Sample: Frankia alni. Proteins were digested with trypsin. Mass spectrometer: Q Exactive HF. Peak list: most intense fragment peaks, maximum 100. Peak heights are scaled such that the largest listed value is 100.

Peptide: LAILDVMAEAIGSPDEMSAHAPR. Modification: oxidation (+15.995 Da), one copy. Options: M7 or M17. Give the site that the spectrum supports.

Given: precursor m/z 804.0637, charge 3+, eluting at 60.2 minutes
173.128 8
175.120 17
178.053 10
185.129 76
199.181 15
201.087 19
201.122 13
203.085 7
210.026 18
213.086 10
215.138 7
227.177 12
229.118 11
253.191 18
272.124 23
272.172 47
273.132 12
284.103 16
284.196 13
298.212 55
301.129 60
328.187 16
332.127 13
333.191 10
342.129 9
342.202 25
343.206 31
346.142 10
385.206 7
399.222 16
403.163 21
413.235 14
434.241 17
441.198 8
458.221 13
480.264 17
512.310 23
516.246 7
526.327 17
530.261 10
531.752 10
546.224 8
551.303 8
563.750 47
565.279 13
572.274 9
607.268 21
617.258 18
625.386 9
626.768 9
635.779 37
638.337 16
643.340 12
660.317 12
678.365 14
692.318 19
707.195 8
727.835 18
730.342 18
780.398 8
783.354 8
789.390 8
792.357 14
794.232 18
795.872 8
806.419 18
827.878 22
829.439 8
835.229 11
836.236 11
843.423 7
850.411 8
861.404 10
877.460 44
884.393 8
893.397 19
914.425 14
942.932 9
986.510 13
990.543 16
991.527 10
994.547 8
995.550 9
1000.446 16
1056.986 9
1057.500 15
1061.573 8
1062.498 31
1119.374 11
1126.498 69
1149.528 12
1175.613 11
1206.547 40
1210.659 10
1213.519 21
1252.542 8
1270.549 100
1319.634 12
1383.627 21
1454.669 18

y10++ at 563.750, y10 at 1126.498 and y12 at 1270.549: consistent with M17, not with M7. The modification is located at M17, i.e. LAILDVMAEAIGSPDEM(+15.99)SAHAPR.

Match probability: 99%
Fragment matches: 1270.549 y12 | 185.129 b2 | 1126.498 y10 | 298.212 b3 | 272.172 y2 | 563.750 y10++ | 1206.547 y12-CH4SO | 635.779 y12++ | 1062.498 y10-CH4SO | 343.206 y3 | 342.202 int. ILD | 272.124 int. AEA | 827.878 y16++ | 1383.627 y13 | 1213.519 y11 | 403.163 int. MAEA | 607.268 y11++ | 201.087 int. AE | 893.397 y17++ | 692.318 y13++ | 727.835 y14++ | 1454.669 y14 | 175.120 y1 | 526.327 b5 | 480.264 y4 | 638.337 y6 | 1000.446 y19++ | 328.187 int. LDV | 199.181 int. IL-CO | 792.357 y15++ | 914.425 y8 | 201.122 int. LD-CO | 332.127 int. MAE | 1149.528 y11-CH4SO | 227.177 int. IL | 660.317 y13-CH4SO++ | 1319.634 y13-CH4SO | 229.118 int. LD | 531.752 y10-CH4SO++ | 346.142 int. DVM | 861.404 y17-CH4SO++ | 213.086 int. PD | 1056.986 y20++ | 342.129 int. PDE | 942.932 y18++ | 625.386 b6 | 626.768 y12-H2O++ | 850.411 y8-CH4SO | 551.303 y5 | 1252.542 y12-H2O | 783.354 y15-H2O++ | 884.393 y17-H2O++ | 385.206 int. AEAI | 203.085 int. MA